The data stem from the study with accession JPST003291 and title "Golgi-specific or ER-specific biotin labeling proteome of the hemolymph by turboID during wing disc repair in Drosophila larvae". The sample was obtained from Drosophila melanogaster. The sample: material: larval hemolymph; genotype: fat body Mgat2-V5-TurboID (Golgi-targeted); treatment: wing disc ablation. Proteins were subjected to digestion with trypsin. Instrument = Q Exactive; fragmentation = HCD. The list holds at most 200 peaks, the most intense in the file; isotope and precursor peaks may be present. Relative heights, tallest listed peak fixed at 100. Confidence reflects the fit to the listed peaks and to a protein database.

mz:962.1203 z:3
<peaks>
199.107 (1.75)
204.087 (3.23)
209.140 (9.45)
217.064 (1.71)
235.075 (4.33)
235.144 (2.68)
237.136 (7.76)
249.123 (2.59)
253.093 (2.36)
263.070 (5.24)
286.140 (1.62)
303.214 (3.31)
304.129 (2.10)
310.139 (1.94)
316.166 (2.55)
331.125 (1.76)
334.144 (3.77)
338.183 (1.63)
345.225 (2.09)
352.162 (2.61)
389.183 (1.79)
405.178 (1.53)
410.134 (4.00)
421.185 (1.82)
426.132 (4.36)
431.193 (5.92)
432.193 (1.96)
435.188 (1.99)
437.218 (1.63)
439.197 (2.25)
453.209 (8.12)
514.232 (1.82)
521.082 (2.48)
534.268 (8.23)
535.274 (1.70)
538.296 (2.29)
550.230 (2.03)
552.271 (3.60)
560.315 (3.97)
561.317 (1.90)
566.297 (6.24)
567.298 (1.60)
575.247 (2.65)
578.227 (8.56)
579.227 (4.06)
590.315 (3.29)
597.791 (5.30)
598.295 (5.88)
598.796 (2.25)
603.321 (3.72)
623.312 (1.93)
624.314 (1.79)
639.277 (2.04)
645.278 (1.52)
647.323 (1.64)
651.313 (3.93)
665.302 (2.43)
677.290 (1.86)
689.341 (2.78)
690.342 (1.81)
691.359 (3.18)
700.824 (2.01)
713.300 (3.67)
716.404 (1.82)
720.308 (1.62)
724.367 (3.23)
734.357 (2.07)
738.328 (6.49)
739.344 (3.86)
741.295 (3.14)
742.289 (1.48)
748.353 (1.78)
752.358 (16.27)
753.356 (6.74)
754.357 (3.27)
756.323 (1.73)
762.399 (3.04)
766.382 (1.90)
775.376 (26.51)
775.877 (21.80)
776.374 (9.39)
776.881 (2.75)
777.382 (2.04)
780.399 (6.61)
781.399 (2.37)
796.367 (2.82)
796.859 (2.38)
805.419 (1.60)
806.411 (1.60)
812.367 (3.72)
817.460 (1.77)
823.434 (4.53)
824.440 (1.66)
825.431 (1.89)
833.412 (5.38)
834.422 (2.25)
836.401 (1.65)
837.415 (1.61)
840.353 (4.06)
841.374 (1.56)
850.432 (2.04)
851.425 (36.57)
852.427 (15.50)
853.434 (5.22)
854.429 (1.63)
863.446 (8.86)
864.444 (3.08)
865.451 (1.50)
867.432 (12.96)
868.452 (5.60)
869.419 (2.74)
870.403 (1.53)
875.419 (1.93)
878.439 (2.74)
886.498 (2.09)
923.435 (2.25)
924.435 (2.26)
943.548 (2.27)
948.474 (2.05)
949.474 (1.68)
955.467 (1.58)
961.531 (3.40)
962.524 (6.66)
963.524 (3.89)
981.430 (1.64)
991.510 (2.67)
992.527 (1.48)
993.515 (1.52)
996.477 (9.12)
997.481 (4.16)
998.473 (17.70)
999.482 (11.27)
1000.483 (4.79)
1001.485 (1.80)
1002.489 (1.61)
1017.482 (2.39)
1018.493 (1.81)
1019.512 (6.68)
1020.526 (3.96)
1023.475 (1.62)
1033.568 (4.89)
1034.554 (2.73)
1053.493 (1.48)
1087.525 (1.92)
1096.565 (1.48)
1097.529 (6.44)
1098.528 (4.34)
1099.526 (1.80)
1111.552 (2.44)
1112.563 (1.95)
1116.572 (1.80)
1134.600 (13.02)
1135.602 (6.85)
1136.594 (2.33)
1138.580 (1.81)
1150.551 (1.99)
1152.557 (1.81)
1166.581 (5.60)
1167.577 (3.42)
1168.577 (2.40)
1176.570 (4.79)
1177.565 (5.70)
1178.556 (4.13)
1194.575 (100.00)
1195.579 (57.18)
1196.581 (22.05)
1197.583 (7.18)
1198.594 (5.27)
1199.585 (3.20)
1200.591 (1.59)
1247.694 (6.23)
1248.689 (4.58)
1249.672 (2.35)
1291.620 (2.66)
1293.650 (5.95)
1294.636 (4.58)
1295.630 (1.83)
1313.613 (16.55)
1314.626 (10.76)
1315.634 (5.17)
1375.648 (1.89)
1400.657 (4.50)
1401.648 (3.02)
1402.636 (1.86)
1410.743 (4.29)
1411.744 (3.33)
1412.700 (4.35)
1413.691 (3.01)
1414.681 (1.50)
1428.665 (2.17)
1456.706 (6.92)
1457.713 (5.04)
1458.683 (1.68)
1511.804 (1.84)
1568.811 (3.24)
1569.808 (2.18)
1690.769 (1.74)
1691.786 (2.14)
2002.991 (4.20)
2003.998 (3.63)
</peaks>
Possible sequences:
#1 LSHDLGEVPAFN(+0.98)M(+15.99)YVPTESGYASNLR (secure, 98%)
Theoretical neutral mass: 2883.3385 Da
Precursor error: +0.2 ppm
Intensity explained: 50%
Bond coverage: 17 of 25
Neutral mass: 2883.339 Da
Identified fragments: y5 (560.315), y7 (780.399), y8 (867.432), y9 (996.477), y10 (1097.529), y11 (1194.575), y11++ (597.791), y12 (1293.650), y12++ (647.323), y13 (1456.706), y18++ (1017.482), b3 (338.183), b4 (453.209), b5 (566.297), b6 (623.312), b7 (752.358), b8 (851.425), b9 (948.474), b10 (1019.512), b11 (1166.581), b13 (1428.665), b14++ (796.367), b15 (1690.769), y7-H2O (762.399), y11-H2O (1176.570), y11-NH3 (1177.565), b7-H2O (734.357), b8-H2O (833.412), a5 (538.296), a7 (724.367), a8 (823.434), a13 (1400.657), internal PT (199.107), internal N(+0.98)M(+15.99)-CO (235.075), internal HD (253.093), internal N(+0.98)M(+15.99) (263.070), internal DLG (286.140), internal PAF (316.166), internal N(+0.98)M(+15.99)Y (426.132), internal PAFN(+0.98) (431.193), internal PAFN(+0.98)M(+15.99) (578.227), internal PAFN(+0.98)M(+15.99)Y (741.295), internal PAFN(+0.98) isotope (432.193), y5 isotope (561.317), b5 isotope (567.298), internal PAFN(+0.98)M(+15.99) isotope (579.227), y11++ isotope (598.295), y11++ 2nd isotope (598.796), b7 isotope (753.356), b7 2nd isotope (754.357), y7 isotope (781.399), a8 isotope (824.440), b8-H2O isotope (834.422), b8 isotope (852.427), b8 2nd isotope (853.434), b9 isotope (949.474), y9 isotope (997.481), y10 isotope (1098.528), y10 2nd isotope (1099.526), b11 isotope (1167.577), b11 2nd isotope (1168.577), y11 isotope (1195.579), y11 2nd isotope (1196.581), y11 3rd isotope (1197.583), y13 isotope (1457.713), b15 isotope (1691.786)